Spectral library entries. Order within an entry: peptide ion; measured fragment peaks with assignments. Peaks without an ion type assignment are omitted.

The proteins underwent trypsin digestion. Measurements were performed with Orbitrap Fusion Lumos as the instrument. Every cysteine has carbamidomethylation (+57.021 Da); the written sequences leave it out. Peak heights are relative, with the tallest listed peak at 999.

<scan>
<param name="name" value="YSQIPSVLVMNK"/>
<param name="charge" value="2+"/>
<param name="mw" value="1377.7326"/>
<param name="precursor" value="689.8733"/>
<Mz>101.071 129.102 136.076 147.113 185.092 213.159 214.155 216.097 223.107 233.092 242.149 244.128 251.102 261.155 266.149 284.160 300.189 312.228 329.181 361.150 375.167 379.161 392.195 397.244 464.250 474.237 491.264 492.248 496.313 604.347 627.353 703.417 790.448 869.492 870.474 887.500 1000.584 1110.625 1128.639 1215.673</Mz>
<y>409 33 223 20 24 20 89 92 62 37 28 16 47 74 70 130 19 13 28 294 15 214 156 233 43 14 102 47 170 90 65 40 58 20 52 999 100 12 18 13</y>
<annotation>"imm(Q)" "y1-H2O" "imm(Y)" "y1" "internal PS" "internal VL" "internal QI-CO" "internal SQ" "a2" "b2-H2O" "internal QI" "y2-NH3" "b2" "y2" "internal PSV-H2O" "internal PSV" "internal SVL" "internal VLV" "internal SQI" "b3-H2O" "y3-NH3" "b3" "y3" "internal IPSV" "a4" "b4-H2O" "y4" "b4" "internal PSVLV" "y5" "internal PSVLVM" "y6" "y7" "y8-H2O" "b8-H2O" "y8" "y9" "y10-H2O" "y10" "y11"</annotation>
</scan>
Match confidence: very strong

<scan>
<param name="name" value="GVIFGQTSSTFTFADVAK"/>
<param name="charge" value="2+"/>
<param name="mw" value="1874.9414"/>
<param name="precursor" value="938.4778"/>
<Mz>101.071 120.081 129.102 130.085 147.112 157.097 186.087 200.139 205.097 218.149 233.164 249.123 261.161 270.181 286.140 287.134 317.218 333.155 334.141 357.175 432.243 435.188 503.288 650.352 692.836 751.392 898.467 999.515 1086.546 1155.578 1173.576 1256.626 1274.619 1385.651 1402.682 1442.689 1459.711 1606.755</Mz>
<y>188 644 557 76 202 328 179 84 159 373 377 156 241 999 76 104 346 273 144 124 333 190 408 503 102 520 526 374 496 80 916 98 937 84 133 79 415 95</y>
<annotation>"imm(Q)" "imm(F)" "a2" "y1-NH3" "y1" "b2" "internal GQ" "y2-H2O" "internal FG" "y2" "internal IF-CO" "internal TF" "internal IF" "b3" "internal ADV" "internal GQT" "y3" "internal FGQ" "internal FAD" "internal ADVA" "y4" "internal TFAD" "y5" "y6" "y13-H2O 2+" "y7" "y8" "y9" "y10" "y11-H2O" "y11" "y12-H2O" "y12" "y13-NH3" "y13" "y14-NH3" "y14" "y15"</annotation>
</scan>
Match confidence: very strong

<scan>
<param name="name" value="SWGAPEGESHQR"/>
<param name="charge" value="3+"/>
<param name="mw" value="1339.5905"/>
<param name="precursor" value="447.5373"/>
<Mz>101.070 110.070 129.065 159.091 175.119 199.107 227.102 246.123 274.118 284.123 303.177 331.141 357.167 412.680 421.691 440.237 461.207 461.705 527.263 656.306 695.318 713.330 824.361 842.370 939.424 1236.528</Mz>
<y>46 59 60 63 88 165 136 366 126 42 61 49 49 37 38 28 37 40 160 46 27 559 45 407 999 61</y>
<annotation>"imm(Q)" "imm(H)" "internal GA" "imm(W)" "y1" "internal PE-CO" "internal PE" "a2" "b2" "internal PEG" "y2" "b3" "y6 2+" "y7-H2O 2+" "y7 2+" "y3" "y8-H2O 2+" "y8-NH3 2+" "y4" "y5" "y6-H2O" "y6" "y7-H2O" "y7" "y8" "y11-NH3"</annotation>
</scan>
Match confidence: very strong